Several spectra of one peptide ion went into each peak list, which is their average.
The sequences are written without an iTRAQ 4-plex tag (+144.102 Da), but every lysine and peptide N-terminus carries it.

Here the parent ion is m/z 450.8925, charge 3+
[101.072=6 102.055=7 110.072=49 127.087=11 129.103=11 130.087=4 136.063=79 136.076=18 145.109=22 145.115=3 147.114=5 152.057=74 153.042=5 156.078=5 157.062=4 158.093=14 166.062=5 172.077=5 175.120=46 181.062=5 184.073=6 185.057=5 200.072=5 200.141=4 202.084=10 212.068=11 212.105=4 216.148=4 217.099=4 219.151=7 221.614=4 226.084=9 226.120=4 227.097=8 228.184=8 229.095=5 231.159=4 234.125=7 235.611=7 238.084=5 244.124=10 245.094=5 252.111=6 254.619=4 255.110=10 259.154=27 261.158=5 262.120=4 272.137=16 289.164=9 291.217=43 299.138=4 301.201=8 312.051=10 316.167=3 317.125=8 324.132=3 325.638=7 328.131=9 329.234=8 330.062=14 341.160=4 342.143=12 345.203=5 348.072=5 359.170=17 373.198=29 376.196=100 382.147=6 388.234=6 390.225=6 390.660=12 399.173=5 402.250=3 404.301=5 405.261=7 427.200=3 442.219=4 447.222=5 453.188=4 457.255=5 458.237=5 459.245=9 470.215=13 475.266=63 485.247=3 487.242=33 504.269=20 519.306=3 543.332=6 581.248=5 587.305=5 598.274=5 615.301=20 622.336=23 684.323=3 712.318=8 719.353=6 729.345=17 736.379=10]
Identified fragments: y(1) (175.120), y(2) (289.164), y(3) (376.196), y(4) (475.266), y(5) (622.336), y(6) (736.379), b(1) (259.154), b(2) (373.198), b(3) (487.242), b(4) (615.301), b(5) (729.345), y(1)-NH3 (158.093), y(2)-NH3 (272.137), y(3)-NH3 (359.170), y(4)-H2O (457.255), y(4)-NH3 (458.237), y(6)-NH3 (719.353), b(3)-NH3 (470.215), b(4)-NH3 (598.274), b(5)-NH3 (712.318), a(1) (231.159), a(2) (345.203), a(3) (459.245), a(4) (587.305), imm. Q (101.072), whole tag (145.109)
Best hit: NNNQNFVSNR (prob. 99%)
Monoisotopic mass: 1349.6558 Da
Intensity explained: 43%

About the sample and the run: Material from Plasmodium falciparum was analysed. Fragmentation | HCD.